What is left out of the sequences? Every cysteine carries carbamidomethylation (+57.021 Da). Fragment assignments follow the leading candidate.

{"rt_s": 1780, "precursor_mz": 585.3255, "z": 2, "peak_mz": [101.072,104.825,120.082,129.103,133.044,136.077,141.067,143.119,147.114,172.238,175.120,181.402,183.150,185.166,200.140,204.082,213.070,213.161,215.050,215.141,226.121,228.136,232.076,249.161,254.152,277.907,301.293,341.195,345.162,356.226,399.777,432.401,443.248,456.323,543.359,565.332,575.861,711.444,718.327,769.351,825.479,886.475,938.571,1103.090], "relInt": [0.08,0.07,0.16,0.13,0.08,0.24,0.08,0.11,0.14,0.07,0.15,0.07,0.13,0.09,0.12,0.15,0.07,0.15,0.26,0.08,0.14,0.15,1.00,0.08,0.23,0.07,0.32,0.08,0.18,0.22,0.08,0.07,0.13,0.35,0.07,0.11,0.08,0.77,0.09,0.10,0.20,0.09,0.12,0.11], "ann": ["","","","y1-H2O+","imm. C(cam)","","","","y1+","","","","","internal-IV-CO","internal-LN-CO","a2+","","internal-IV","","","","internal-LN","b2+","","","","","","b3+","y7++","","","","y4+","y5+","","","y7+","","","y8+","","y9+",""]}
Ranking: {"ACLNPASPIVK": "99%"}
Mods: only the fixed ones | Chemical formula: C51H88N14O15S | Mass error: +7.7 ppm | Intensity explained: 54% | Bonds covered: 6 of 10 | Source protein: Growth-regulated alpha protein (CXCL1, P09341) | Protein positions: 84-94 | Order not shown by the fragments: A1-C2, P5-A6, P8-V10

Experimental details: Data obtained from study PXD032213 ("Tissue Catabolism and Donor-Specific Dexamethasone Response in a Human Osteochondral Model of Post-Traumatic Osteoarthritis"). Origin (species): Homo sapiens. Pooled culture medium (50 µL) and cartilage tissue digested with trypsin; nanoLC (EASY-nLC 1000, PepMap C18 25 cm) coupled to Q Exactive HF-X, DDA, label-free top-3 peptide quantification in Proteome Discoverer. The sample: material: explant culture medium; clinical group: normal (Collins grade 0-1); treatment: mechanical injury + TNF-alpha/IL-6/sIL-6R; dose: 60% strain impact; 25 ng/mL TNF-alpha + 50 ng/mL IL-6 + 250 ng/mL sIL-6R; time: pooled medium days 3-21; medium: low-glucose phenol red-free DMEM. The digesting enzyme was trypsin. Precursors were fragmented using HCD; instrument: Q Exactive HF-X.